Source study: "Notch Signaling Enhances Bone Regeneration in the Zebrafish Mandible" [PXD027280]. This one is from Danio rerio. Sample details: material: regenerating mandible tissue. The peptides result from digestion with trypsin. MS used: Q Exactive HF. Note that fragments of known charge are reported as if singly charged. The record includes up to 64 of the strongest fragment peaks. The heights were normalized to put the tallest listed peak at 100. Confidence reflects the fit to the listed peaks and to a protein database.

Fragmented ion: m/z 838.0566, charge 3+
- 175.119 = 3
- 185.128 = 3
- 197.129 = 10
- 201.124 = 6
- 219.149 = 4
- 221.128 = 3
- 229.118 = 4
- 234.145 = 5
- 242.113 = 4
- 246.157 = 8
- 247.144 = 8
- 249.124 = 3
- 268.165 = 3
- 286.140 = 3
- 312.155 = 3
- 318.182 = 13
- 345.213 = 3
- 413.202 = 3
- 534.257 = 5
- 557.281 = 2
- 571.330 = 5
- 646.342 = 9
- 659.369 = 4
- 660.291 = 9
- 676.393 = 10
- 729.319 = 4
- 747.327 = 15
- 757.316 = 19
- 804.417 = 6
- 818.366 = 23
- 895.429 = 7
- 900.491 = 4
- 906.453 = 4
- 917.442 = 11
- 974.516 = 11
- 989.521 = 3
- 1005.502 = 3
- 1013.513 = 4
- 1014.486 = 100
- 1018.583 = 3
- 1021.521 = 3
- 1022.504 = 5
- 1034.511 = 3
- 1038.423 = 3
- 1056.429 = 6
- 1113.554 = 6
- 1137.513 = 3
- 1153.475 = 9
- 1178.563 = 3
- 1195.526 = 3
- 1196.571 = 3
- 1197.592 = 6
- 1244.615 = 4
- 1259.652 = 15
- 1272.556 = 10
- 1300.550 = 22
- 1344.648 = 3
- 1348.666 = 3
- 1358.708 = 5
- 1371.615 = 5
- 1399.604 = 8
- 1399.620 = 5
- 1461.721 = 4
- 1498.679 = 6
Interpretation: FN(+0.98)DEHIPDSPFVVPVASPSDDAR - 90%
PTMs: deamidation on N2
Elemental formula: C111H162N28O39
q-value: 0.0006
Protein match: Filamin-A isoform X1 (flna, A0A8M3AYA1)
Species: Danio rerio
Precursor neutral mass: 2511.148 Da
Residues whose order the peaks leave open: F1-I6, P7-S9, P14-V15, P18-D21
Assignments: y10 at 1014.486 | y8 at 818.366 | b11 at 1300.550 | b6 at 757.316 | y7 at 747.327 | a11 at 1272.556 | internal VP at 197.129 | b10 at 1153.475 | y6 at 660.291 | y2 at 246.157 | internal FV at 247.144 | y11 at 1113.554 | b13 at 1498.679 | b9 at 1056.429 | b12 at 1399.620 | a12 at 1371.615 | internal FV-CO at 219.149 | y7-H2O at 729.319 | internal IPDS at 413.202 | internal PVA at 268.165 | b9-H2O at 1038.423 | y1 at 175.119 | y11 2+ at 557.281